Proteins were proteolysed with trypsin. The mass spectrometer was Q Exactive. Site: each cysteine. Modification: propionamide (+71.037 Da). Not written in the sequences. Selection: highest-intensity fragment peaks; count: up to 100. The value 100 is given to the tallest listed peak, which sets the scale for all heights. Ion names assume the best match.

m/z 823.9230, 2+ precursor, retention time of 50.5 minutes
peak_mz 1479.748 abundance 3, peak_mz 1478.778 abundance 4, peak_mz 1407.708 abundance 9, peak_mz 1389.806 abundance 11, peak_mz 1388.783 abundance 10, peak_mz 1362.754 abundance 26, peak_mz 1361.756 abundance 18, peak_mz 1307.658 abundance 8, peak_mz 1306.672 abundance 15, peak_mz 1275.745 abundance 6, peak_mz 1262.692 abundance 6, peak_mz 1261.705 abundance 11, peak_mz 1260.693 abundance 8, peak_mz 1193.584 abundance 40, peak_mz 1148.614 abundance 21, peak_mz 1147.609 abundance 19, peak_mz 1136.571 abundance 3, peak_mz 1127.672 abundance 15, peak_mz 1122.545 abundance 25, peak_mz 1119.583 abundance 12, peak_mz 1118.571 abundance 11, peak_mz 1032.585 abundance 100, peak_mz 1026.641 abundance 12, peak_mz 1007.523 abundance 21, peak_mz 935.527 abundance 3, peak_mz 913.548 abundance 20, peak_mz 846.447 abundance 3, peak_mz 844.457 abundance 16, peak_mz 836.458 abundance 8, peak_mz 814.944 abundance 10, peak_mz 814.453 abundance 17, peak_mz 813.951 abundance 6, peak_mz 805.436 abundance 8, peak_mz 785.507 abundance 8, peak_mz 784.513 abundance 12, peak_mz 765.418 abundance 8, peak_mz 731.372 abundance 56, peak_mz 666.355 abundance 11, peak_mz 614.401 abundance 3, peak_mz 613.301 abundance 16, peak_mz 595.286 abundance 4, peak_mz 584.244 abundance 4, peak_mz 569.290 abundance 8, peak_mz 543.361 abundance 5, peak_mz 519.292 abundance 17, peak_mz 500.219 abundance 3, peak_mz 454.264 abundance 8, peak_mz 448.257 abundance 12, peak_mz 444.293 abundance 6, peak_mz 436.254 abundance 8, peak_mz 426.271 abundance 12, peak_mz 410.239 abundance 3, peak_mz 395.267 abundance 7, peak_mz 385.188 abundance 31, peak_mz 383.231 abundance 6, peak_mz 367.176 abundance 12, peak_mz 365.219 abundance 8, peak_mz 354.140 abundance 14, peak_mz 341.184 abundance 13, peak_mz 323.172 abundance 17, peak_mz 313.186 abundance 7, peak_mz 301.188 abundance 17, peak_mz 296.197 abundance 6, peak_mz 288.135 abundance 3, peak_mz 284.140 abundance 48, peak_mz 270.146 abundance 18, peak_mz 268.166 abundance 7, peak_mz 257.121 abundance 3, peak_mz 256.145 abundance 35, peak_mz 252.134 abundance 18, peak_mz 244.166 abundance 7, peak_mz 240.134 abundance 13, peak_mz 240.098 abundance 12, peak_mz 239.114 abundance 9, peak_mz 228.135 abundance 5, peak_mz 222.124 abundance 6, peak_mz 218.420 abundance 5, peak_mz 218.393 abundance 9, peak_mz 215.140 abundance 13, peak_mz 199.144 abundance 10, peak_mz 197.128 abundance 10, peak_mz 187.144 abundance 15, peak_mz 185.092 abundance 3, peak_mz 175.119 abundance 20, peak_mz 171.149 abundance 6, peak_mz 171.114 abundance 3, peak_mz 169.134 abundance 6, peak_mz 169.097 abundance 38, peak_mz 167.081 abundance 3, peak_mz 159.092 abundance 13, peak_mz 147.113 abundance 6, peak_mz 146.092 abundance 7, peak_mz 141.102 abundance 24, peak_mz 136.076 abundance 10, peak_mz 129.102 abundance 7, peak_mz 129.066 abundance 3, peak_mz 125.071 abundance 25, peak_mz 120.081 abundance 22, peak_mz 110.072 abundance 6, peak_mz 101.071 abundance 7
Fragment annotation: y1 (147.113) | y2 (244.166) | y3 (301.188) | y4 (448.257) | y5 (519.292) | y7 (731.372) | y8 (844.457) | y9 (1007.523) | y10 (1122.545) | y11 (1193.584) | y12 (1306.672) | y13 (1407.708) | b2 (169.097) | b3 (240.134) | b4 (341.184) | b5 (454.264) | y1-H2O (129.102) | b3-H2O (222.124) | b4-H2O (323.172) | b5-H2O (436.254) | a2 (141.102) | a4 (313.186) | a5 (426.271) | int PAT-H2O (252.134) | int PAT (270.146) | int PATL (383.231) | int PATLAD (569.290) | immonium F (120.081) | immonium Y (136.076)
Best candidate: APATLADYLPDAFGPK
Match confidence: 0.99
Matched intensity: 36%; Stretches of unproven order: A1-P2, P10-D11
Probable co-eluting peptide: QQNFTIEGLAVGVIR/2 at m/z 822.96, with y1 (175.119) | y4 (444.293) | y5 (543.361) | y6 (614.401) | y9 (913.548) | y11 (1127.672) | y13 (1388.783)